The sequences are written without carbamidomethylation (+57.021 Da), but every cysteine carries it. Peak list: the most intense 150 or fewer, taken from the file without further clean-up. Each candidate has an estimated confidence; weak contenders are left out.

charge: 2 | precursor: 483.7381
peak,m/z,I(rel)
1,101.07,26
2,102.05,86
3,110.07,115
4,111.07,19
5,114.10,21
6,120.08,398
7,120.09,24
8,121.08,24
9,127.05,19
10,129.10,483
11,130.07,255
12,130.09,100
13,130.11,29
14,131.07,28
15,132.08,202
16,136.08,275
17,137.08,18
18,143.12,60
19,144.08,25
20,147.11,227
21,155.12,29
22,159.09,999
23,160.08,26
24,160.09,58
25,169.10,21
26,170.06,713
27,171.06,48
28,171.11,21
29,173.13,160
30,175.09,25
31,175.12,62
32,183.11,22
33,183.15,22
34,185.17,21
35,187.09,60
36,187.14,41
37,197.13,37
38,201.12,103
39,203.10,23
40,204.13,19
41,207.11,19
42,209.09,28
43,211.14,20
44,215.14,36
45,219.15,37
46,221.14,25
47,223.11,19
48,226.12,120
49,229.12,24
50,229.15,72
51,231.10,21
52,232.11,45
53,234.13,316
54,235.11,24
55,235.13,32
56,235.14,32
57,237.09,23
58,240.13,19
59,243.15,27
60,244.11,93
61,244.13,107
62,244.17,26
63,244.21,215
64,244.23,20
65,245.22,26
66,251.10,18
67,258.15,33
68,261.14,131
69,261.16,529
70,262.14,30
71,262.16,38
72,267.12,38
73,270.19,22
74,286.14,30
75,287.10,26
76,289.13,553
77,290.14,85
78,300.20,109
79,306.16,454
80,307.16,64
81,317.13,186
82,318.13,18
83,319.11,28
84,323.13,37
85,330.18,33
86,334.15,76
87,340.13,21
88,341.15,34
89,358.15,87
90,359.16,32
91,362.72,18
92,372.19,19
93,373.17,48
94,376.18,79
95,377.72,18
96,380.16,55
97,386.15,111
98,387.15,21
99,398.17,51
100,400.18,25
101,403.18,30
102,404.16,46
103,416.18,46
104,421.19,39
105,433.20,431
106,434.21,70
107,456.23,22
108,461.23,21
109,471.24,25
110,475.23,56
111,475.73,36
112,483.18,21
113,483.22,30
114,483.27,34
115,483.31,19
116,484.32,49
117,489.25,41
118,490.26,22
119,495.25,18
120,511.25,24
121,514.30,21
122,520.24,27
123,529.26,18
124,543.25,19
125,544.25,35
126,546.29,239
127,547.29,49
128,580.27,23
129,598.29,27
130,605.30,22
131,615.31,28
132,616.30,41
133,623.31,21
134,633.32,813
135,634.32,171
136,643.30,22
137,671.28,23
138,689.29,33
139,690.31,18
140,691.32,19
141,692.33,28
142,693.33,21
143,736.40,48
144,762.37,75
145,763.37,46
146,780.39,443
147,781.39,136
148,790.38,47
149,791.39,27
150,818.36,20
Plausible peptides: {"WFSIGDNK": "almost certain"}
Formula: C45H63N11O13
Monoisotopic mass: 965.4607 Da
Explained intensity: 54%
Cleavages seen: 7 of 7
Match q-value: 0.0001
Identified fragments:
immonium F: 120.08
immonium F iso1: 121.08
y1-H2O: 129.10
y1-NH3: 130.09
y1-H2O iso1: 130.11
int IG-CO: 143.12
y1: 147.11
immonium W: 159.09
immonium W iso1: 160.09
int IG: 171.11
int SI-CO: 173.13
int SI-H2O: 183.11
int SI: 201.12
int FS-CO: 207.11
int FS: 235.11
int SIG-H2O: 240.13
y2-H2O: 243.15
y2-NH3: 244.13
int SIG: 258.15
y2: 261.16
y2 iso1: 262.16
int IGD: 286.14
int GDN: 287.10
a2: 306.16
a2 iso1: 307.16
b2: 334.15
int SIGD: 373.17
y3: 376.18
int IGDN: 400.18
b3-H2O: 403.18
y4-NH3: 416.18
b3: 421.19
y4: 433.20
y4 iso1: 434.21
p-NH3^2+: 475.23
p-NH3^2+ iso1: 475.73
y5-NH3: 529.26
y5: 546.29
y5 iso1: 547.29
y6-H2O: 615.31
y6-NH3: 616.30
y6: 633.32
y6 iso1: 634.32
y7-H2O: 762.37
y7-NH3: 763.37
y7: 780.39
y7 iso1: 781.39

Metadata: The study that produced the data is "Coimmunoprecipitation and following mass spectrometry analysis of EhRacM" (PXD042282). The sample is from Entamoeba histolytica HM-1:IMSS. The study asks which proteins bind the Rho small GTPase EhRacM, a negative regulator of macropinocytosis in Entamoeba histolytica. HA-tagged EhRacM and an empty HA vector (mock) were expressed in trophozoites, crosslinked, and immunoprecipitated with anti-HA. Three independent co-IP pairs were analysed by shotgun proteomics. Recorded for this sample: strain: HM-1:IMSS; material: trophozoites; genotype: empty vector (pEhEx-HA mock); treatment: DSP crosslinking; medium: BIS medium; extract: anti-HA co-immunoprecipitation eluate. Peptides were produced with trypsin as the protease. For these measurements the instrument was Orbitrap Fusion Lumos.